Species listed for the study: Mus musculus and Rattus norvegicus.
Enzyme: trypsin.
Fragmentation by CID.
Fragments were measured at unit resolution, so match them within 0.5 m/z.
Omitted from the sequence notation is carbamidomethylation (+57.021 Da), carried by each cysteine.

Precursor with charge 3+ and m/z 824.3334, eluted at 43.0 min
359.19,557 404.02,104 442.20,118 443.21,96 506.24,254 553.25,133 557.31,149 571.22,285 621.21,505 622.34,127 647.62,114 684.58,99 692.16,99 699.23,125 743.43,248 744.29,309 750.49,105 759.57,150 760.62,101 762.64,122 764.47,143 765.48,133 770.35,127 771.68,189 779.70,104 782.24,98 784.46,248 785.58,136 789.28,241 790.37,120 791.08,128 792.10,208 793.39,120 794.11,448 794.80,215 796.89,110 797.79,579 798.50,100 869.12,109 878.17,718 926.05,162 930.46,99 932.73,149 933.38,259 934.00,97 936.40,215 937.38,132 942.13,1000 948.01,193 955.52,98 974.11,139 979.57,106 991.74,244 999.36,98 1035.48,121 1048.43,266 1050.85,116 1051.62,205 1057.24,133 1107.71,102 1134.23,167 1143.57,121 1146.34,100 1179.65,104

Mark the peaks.
y3 +PSR 359.19, y4 +M[Oxidation] 506.24, y5 +D 621.21, y7 +EW 936.40, y14^2 878.17, y15^2 +Q 942.13, b9 933.38, b10 +D 1048.43, b16^2 926.05, y6-H2O 789.28, b6-H2O 571.22, y5 isotope 622.34, y6-H2O isotope 790.37, y7 isotope 937.38

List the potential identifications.
SVDTSVQTDDEDQDEWDM[Oxidation]PSR [0.99]